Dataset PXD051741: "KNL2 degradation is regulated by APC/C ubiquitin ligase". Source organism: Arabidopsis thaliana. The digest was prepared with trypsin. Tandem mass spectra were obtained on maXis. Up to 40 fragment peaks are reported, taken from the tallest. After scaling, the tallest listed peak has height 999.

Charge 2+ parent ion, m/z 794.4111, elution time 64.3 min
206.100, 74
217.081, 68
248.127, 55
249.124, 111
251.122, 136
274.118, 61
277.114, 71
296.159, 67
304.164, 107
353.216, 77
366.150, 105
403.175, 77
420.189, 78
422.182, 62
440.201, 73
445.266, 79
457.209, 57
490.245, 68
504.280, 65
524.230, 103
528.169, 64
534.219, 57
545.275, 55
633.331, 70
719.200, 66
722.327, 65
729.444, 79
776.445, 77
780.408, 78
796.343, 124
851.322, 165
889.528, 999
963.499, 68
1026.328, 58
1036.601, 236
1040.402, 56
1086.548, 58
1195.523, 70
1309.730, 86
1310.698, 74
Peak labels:
| m/z | ion |
|---|---|
| 889.528 | y7 |
| 445.266 | y7++ |
| 1036.601 | y8 |
| 1309.730 | y10 |
| 366.150 | b3 |
| 796.343 | b6 |
| 534.219 | b4-H2O |
| 251.122 | a2 |
| 274.118 | internal SW |
Possible sequences: {"MFSWFPIFFPLR": "medium, 65%"}
Neutral mass: 1586.808 Da